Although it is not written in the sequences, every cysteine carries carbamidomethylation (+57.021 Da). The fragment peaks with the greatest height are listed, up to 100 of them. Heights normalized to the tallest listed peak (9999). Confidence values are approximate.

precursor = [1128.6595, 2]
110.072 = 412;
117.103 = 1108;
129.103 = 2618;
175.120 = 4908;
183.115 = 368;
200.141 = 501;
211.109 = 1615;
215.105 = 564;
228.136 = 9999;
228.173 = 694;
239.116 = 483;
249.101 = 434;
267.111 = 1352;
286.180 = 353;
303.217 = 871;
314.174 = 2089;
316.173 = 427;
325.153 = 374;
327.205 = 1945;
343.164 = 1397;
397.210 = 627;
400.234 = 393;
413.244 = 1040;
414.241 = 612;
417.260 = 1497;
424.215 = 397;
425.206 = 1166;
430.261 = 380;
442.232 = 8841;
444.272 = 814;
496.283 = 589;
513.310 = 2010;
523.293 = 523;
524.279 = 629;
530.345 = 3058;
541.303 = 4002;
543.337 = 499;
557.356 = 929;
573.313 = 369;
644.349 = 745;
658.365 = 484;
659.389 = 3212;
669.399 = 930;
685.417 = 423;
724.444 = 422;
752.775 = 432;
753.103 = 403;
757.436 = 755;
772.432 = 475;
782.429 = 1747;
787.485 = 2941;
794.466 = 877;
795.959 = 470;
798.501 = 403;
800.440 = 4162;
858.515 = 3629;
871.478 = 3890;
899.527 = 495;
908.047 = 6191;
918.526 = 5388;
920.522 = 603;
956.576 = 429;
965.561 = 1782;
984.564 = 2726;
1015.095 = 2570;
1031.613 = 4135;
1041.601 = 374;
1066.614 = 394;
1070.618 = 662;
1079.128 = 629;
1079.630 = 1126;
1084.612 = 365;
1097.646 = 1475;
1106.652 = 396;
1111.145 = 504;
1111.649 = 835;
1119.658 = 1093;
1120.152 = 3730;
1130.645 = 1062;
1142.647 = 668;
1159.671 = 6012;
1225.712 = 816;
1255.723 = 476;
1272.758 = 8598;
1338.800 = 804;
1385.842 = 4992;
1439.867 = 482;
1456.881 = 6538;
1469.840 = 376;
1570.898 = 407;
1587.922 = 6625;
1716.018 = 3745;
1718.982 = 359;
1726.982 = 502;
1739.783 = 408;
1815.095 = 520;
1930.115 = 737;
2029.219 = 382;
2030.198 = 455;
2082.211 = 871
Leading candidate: VQVDVKMAILQIMKELNKR
Estimated probability: 0.99
Formula: C99H178N28O27S2; Calculated mass: 2255.2858 Da; Error: +8.3 ppm; Share of listed intensity explained: 85%; From protein: Transcription intermediary factor 1-beta (TRIM28, Q13263); Measured neutral mass: 2255.304 Da; Residues the ladder does not order: none
Fragment ions:
175.120,y1
303.217,y2
417.260,y3
530.345,y4
659.389,y5
787.485,y6
918.526,y7
1031.613,y8
1159.671,y9
1272.758,y10
1385.842,y11
1456.881,y12
1587.922,y13
794.466,y13^2
1716.018,y14
858.515,y14^2
1815.095,y15
908.047,y15^2
1930.115,y16
965.561,y16^2
1015.095,y17^2
1079.128,y18^2
228.136,b2
327.205,b3
442.232,b4
541.303,b5
669.399,b6
800.440,b7
871.478,b8
984.564,b9
1097.646,b10
1225.712,b11
1338.800,b12
1469.840,b13
1726.982,b15
2082.211,b18
1041.601,b18^2
400.234,y3-17
1142.647,y9-17
1255.723,y10-17
1570.898,y13-17
899.527,y15-17^2
1070.618,y18-17^2
211.109,b2-17
425.206,b4-17
523.293,b5-18
524.279,b5-17
782.429,b7-18
1079.630,b10-18
200.141,a2
414.241,a4
513.310,a5
1119.658,p-18^2
1120.152,p-17^2
215.105,int. VD
228.173,int. VK
314.174,int. VDV
316.173,int. MAI
343.164,int. QVD

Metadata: The biological material was derived from Homo sapiens. Peptides were produced with trypsin as the protease. Fragmentation was done with HCD.